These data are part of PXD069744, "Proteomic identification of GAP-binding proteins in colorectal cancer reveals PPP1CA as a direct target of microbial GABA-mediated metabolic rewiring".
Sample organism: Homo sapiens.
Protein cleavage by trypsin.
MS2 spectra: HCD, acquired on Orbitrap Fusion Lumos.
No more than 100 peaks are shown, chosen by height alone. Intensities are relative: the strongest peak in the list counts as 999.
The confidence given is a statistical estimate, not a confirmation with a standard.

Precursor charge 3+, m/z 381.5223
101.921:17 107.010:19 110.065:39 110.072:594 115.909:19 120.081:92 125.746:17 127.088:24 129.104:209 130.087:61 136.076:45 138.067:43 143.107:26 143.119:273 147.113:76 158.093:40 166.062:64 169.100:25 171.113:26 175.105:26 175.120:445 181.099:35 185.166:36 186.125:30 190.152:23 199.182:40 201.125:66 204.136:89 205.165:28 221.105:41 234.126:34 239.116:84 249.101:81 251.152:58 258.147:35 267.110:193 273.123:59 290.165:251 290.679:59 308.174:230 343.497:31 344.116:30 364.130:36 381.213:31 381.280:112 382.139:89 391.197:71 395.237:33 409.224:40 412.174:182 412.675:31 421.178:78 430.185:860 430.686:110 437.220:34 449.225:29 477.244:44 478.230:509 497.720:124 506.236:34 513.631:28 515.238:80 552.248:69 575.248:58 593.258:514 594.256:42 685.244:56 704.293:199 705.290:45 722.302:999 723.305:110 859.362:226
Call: LGIHEDSTN[Deamidated]R (99%)
Molecular formula: C46H75N15O19
Theoretical neutral mass: 1141.5364 Da
Error: +7.6 ppm
Share of listed intensity explained: 71%
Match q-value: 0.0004
Species: Homo sapiens
Neutral mass: 1141.545 Da
Annotation: y1 at 175.120, y3 at 391.197, y4 at 478.230, y5 at 593.258, y6 at 722.302, y7 at 859.362, y7 2+ at 430.185, y9 2+ at 515.238, b2 at 171.113, y1-NH3 at 158.093, y2-NH3 at 273.123, y5-H2O at 575.248, y6-H2O at 704.293, y7-H2O 2+ at 421.178, y9-H2O 2+ at 506.236, a2 at 143.119, int HE-CO at 239.116, int HE-H2O at 249.101, int IH at 251.152, int HE at 267.110, int GIH at 308.174, int HED-H2O at 364.130, int HED at 382.139, int GIHE at 437.220, immonium H at 110.072, y7 2+ 13C at 430.686, y5 13C at 594.256, y6 13C at 723.305